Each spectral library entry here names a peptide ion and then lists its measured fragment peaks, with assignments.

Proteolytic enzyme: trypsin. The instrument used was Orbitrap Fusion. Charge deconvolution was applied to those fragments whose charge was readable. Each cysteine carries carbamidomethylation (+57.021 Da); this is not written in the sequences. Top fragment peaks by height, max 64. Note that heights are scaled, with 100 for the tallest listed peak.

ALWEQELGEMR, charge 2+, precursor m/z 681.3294
101.071	9	imm Q
103.583	3	?
103.591	3	?
106.246	3	?
110.072	4	?
120.081	15	?
129.102	11	?
130.065	16	?
130.086	7	?
133.061	16	?
136.075	9	?
147.113	12	?
157.133	23	a2
159.092	100	imm W
160.043	7	?
160.059	4	?
170.060	11	?
171.092	24	?
171.111	6	internal LG
175.119	9	y1
176.019	4	?
178.053	9	?
185.129	10	b2
187.086	6	?
192.014	10	?
210.025	13	?
221.086	4	?
225.042	5	?
240.095	7	?
252.035	9	?
264.136	4	?
299.102	8	?
306.159	12	y2
316.131	9	internal WE
382.173	4	?
388.105	4	?
482.233	4	b4-H2O
492.222	16	y4
502.195	4	?
549.972	4	?
605.304	21	y5
734.343	16	y6
743.435	10	?
853.408	4	b7-NH3
862.409	25	y7
874.474	4	?
991.446	29	y8
1067.804	4	?
1177.511	11	y9
1315.557	4	?
Probability: 99%

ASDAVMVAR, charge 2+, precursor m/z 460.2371
101.071	6	?
102.055	26	?
104.053	29	imm M
110.072	14	?
112.087	8	imm R-NH3
113.072	8	?
115.087	7	?
120.081	39	?
129.066	23	?
129.102	52	?
130.086	15	?
131.082	36	a2
133.060	7	?
136.076	13	?
141.066	18	b2-H2O
143.118	9	internal AV-CO
147.113	21	?
157.062	6	?
158.092	10	y1-NH3
159.076	31	b2
160.043	6	?
171.113	7	internal AV
173.093	6	?
175.119	67	y1
178.053	6	?
187.072	12	internal DA
197.129	10	?
200.139	7	?
201.069	12	?
201.123	10	?
203.066	14	internal SD
203.122	6	internal VM-CO
204.136	6	?
210.026	9	?
215.139	28	?
216.098	7	?
218.151	8	?
221.529	9	?
229.064	10	?
231.116	10	internal VM
232.140	30	?
234.145	10	?
243.134	7	?
246.155	9	y2
256.092	32	b3-H2O
258.108	19	?
274.104	46	b3
286.140	7	internal DAV
288.203	10	?
303.178	24	?
317.147	7	a4
328.114	15	?
345.140	12	b4
345.224	18	y3
428.287	10	?
451.262	9	?
476.266	100	y4
515.259	43	?
575.335	62	y5
646.369	52	y6
674.335	23	?
678.342	9	?
761.400	76	y7
848.414	8	?
Probability: 99%

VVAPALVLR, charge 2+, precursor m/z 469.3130
102.056	3	?
110.072	11	?
113.509	3	?
115.021	11	?
120.081	28	?
129.102	11	?
134.026	4	?
136.075	9	?
141.102	9	?
142.032	4	?
147.113	6	?
155.083	5	?
160.043	10	?
166.998	16	?
169.098	10	?
171.149	44	a2
175.120	8	y1
176.021	5	?
178.053	100	?
199.144	32	b2
210.025	9	?
244.166	4	?
263.096	3	?
282.179	4	internal PAL
500.358	4	y4
571.392	6	y5
668.443	38	y6
726.818	4	?
739.481	31	y7
901.562	4	?
Probability: 99%

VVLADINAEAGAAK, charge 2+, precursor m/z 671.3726
101.071	67	?
110.071	41	?
120.081	14	?
129.066	9	?
129.102	81	y1-H2O
130.086	34	y1-NH3
136.076	36	?
141.102	19	?
147.113	63	y1
157.134	13	?
159.092	14	?
160.042	17	?
169.097	11	?
171.149	88	a2
175.118	13	?
176.020	11	?
178.053	100	?
183.113	9	?
185.128	9	?
187.144	9	?
197.129	13	?
199.143	73	b2
201.123	15	y2-NH3
210.025	55	?
213.159	14	?
215.139	15	?
216.098	11	?
225.124	13	?
226.119	37	?
228.134	11	?
235.144	12	?
244.092	9	?
262.057	10	?
263.138	25	?
300.156	15	y7-H2O^2+
311.172	10	?
312.229	13	b3
325.187	27	?
339.167	43	?
346.210	8	y4
348.167	15	?
353.184	9	?
361.027	17	?
396.225	10	?
417.248	12	y5
541.280	10	?
558.322	10	?
573.279	14	?
588.331	24	?
589.308	23	?
658.348	15	?
731.364	17	y8
771.437	26	?
798.450	8	?
844.446	10	y9
861.417	13	?
959.478	12	y10
984.494	12	?
1030.511	34	y11
1048.493	13	?
1143.584	12	y12
1144.600	14	?
1145.545	9	?
1242.605	51	?
Probability: 99%